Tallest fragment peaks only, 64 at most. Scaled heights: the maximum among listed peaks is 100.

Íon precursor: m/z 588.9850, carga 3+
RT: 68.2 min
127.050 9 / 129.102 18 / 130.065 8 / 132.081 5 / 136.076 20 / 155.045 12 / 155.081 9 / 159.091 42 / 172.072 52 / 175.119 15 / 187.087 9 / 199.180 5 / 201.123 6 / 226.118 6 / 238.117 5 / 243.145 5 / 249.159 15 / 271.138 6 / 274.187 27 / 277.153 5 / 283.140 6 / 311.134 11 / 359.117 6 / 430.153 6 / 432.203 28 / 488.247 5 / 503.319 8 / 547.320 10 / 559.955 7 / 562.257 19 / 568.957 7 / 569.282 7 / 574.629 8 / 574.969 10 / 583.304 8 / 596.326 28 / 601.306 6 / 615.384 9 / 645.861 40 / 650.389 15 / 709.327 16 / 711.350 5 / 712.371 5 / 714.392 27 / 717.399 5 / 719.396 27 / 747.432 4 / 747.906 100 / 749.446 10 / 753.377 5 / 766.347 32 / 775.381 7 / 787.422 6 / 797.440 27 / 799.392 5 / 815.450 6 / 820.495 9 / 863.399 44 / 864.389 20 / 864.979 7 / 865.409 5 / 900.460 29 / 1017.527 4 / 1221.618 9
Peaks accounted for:
175.119,y1 +R
274.187,y2 +V
615.384,y5 +LVE
787.422,y7 +GD
596.326,y10²⁺ +FTR
645.861,y11²⁺ +V
719.396,y12²⁺ +F
747.906,y13²⁺ +G
797.440,y14²⁺ +V
172.072,b2 +GN
271.138,b3 +V
155.045,b2-NH3
311.134,b4-NH3
1017.527,b10-H2O
243.145,a3
583.304,prec-NH3³⁺
Call: GNVGFVFTRGDLVEVR - 99%
Modifications: none
Formula: C79H125N23O23
Monoisotopic mass: 1763.9319 Da
Precursor mass error: +0.7 ppm
Explained intensity: 40%
Source protein: 60S acidic ribosomal protein P0 (100114285, A0A7M7QVV3)
Species: Nasonia vitripennis
Order not fixed by the main ion series: G1-N2, F7-R9, G10-D11, L12-E14

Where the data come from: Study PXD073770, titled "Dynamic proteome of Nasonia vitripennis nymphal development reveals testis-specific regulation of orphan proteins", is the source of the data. Species: Nasonia vitripennis. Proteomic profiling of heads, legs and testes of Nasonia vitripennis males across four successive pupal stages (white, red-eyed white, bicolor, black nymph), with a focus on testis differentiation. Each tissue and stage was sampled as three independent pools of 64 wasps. The digest was prepared with trypsin. Measured on Q Exactive HF.